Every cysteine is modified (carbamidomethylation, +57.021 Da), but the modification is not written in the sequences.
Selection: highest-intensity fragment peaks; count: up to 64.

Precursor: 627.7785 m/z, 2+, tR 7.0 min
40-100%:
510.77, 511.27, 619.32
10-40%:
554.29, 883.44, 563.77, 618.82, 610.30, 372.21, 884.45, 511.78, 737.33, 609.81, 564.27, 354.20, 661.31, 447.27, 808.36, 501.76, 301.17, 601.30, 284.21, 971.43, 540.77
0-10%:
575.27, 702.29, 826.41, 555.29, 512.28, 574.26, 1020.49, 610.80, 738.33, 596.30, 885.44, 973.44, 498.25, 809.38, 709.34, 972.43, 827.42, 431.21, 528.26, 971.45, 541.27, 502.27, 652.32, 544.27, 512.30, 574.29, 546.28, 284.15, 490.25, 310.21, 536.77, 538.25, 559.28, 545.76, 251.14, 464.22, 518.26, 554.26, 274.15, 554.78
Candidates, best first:
#1 FSHGSYEYHK: 0.99
Modifications: none
Formula: C58H75N15O17
Theoretical neutral mass: 1253.5465 Da
Mass error: -3.3 ppm
Share of listed intensity explained: 43%
Backbone bonds with an ion: 6 of 9
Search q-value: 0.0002
Protein match: Pyruvate kinase 1 (CDC19, P00549)
Position in protein: 52-61
Termini: one end was not made by the enzyme
Residues whose order the peaks leave open: S5-E7, H9-K10
Peak labels:
ion	m/z
y2	284.21
y3	447.27
y6	826.41
y7	883.44
y8	1020.49
y8²⁺	510.77
y9²⁺	554.29
b3	372.21
b7	808.36
b8	971.43
y4-NH3	559.28
y8-H2O²⁺	501.76
b3-H2O	354.20
b5-H2O	498.25
b6-H2O	661.31
prec-H2O²⁺	618.82
y7 iso1	884.45

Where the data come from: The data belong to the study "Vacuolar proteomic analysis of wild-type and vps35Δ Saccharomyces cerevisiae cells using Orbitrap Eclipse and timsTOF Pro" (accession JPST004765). This one is from Saccharomyces cerevisiae. Sample details: strain: BY4741; material: isolated vacuoles; genotype: wild type; time: stationary phase. Digestion was done with trypsin. The fragment scans are low resolution (about ±0.5 m/z).